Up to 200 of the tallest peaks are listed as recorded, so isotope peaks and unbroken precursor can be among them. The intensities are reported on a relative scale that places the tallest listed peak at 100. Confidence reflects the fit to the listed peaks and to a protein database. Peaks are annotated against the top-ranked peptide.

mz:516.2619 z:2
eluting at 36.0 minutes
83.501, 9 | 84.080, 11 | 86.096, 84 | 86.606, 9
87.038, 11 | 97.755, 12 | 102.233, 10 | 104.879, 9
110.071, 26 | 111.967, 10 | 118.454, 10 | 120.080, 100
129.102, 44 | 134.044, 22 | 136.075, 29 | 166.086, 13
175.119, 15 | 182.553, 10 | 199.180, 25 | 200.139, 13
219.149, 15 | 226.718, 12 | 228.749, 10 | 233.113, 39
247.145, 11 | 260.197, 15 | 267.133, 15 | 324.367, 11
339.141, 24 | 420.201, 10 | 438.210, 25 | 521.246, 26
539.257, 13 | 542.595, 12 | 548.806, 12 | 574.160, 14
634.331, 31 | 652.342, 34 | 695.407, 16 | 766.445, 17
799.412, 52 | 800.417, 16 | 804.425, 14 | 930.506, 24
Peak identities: 134.044 y1 +D, 233.113 y2 +V, 339.141 b3 +SNH, 438.210 b4 +V, 539.257 b5 +T, 652.342 b6 +L, 799.412 b7 +F, 420.201 b4-H2O, 521.246 b5-H2O, 634.331 b6-H2O, 219.149 int(FV-CO), 247.145 int(FV), 86.096 immonium L/I, 110.071 immonium H, 120.080 immonium F, 800.417 b7 13C
Best match: SNHVTLFVD
Certainty: confident, 99%
Elemental formula: C46H70N12O15
Error: +0.9 ppm
Backbone bonds with an ion: 6 of 8
Species: Prevotella intermedia

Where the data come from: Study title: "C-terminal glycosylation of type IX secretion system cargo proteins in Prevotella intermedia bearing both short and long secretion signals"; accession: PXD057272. The biological material was derived from Prevotella intermedia ATCC 25611 = DSM 20706. The sample: strain: ATCC 25611; medium: brain-heart infusion and tryptic soy broth with hemin, vitamin K and cysteine; time: 24 h growth. Peptides were generated by digestion with trypsin. Recorded on Orbitrap Fusion Lumos.